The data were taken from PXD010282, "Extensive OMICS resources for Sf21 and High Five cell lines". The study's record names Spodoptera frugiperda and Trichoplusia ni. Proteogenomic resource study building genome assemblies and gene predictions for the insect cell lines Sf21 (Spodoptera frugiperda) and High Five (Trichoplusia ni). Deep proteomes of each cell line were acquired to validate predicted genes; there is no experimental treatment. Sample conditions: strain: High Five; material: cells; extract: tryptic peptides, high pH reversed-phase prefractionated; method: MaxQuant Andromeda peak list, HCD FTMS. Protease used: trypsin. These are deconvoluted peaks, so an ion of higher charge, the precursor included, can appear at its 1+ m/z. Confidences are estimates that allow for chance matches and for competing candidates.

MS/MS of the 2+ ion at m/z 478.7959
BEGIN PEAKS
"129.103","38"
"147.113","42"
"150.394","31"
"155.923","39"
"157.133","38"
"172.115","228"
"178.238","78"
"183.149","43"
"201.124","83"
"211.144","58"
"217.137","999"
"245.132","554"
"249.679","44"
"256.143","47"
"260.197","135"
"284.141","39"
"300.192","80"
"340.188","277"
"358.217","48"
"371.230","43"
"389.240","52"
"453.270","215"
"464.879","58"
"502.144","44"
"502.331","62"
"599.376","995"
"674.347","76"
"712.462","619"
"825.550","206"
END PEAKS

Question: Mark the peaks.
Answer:
| m/z | ion |
|---|---|
| 147.113 | y1 +K |
| 260.197 | y2 +L |
| 389.240 | y3 +E |
| 599.376 | y5 +PL |
| 300.192 | y5^2 |
| 712.462 | y6 +L |
| 825.550 | y7 +L |
| 245.132 | b2 +ML |
| 358.217 | b3 +L |
| 129.103 | y1-H2O |
| 371.230 | y3-H2O |
| 217.137 | a2 |
| 183.149 | internal LP-CO |
| 211.144 | internal LP |
| 340.188 | internal PLE |
| 453.270 | internal LPLE |

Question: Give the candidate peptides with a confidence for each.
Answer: MLLPLELK
Estimated confidence: 99%
Next best: none